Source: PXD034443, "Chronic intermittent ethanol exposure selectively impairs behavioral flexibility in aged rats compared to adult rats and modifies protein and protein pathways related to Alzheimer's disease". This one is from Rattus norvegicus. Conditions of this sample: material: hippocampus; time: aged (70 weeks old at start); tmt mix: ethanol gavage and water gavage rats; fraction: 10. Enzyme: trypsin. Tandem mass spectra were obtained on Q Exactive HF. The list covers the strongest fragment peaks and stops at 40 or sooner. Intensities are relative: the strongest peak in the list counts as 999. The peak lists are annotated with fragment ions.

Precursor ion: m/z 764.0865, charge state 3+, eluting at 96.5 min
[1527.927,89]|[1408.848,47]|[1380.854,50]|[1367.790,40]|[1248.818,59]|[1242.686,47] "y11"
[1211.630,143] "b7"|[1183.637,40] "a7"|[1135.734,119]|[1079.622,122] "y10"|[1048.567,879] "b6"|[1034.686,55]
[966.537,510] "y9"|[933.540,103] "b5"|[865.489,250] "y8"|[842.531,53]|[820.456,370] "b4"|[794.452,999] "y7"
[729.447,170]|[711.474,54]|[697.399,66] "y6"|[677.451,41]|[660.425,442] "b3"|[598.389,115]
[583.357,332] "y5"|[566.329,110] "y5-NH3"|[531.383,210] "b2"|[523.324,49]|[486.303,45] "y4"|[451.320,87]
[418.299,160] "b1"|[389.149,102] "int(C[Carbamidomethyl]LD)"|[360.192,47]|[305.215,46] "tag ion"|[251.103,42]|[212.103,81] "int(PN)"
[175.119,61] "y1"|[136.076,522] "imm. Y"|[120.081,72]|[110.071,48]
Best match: [TMTpro]-LLEC[Carbamidomethyl]LDYLTAPNPPTIR, high, 99%
Mods: a TMTpro tag on the N-terminus and carbamidomethylation on C4; Elemental formula: C97[13C]7H169N23[15N]2O30S; Calculated mass: 2289.2363 Da; Precursor error: +0.6 ppm; Share of listed intensity explained: 82%; Bond coverage: 14 of 16; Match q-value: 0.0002; Neutral mass: 2289.238 Da; Residues whose order the peaks leave open: P14-I16